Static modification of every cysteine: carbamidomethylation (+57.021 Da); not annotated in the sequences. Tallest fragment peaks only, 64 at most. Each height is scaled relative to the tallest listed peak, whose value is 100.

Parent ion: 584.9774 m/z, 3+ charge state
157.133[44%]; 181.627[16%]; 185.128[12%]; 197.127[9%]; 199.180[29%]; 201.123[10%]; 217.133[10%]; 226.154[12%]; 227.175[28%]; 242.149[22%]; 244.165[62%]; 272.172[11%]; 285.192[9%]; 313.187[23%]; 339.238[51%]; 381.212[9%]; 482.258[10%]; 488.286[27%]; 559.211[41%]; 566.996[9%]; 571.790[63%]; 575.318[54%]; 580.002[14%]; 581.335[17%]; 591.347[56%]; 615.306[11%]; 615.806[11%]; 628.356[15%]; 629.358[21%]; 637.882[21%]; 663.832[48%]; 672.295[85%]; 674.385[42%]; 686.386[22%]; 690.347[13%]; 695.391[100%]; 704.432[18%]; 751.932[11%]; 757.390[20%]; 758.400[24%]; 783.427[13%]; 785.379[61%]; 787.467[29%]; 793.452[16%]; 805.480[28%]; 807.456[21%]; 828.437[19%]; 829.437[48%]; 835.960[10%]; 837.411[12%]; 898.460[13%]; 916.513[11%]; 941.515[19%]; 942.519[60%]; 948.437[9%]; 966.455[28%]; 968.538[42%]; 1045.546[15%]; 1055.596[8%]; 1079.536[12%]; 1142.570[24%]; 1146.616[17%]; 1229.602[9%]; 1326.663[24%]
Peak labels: 244.165 = y_2 | 488.286 = y_4 | 674.385 = y_6 | 787.467 = y_7 | 916.513 = y_8 | 575.318 = b_5 | 690.347 = b_6 | 837.411 = b_7 | 966.455 = b_8 | 1079.536 = b_9 | 226.154 = y_2-H2O | 948.437 = b_8-H2O
Putative IDs:
* GKLEFDFELVSPFPK (0.99)
Modifications: none
Elemental formula: C85H125N17O23
Bond coverage: 7 of 14
Source protein: UBX domain-containing protein 2 (UBX2, Q04228)
Location: 529-543
Precursor neutral mass: 1751.910 Da
Residues whose order the peaks leave open: G1-F5, V10-S11, P12-F13, P14-K15

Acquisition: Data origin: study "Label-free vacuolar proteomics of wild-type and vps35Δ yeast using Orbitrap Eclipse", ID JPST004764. Biological source: Saccharomyces cerevisiae. Experimental condition: strain: BY4741; material: isolated vacuoles; genotype: vps35 deletion; time: stationary phase. The sample was digested using trypsin. Mass spectrometer: Orbitrap Eclipse. Fragmentation method: HCD.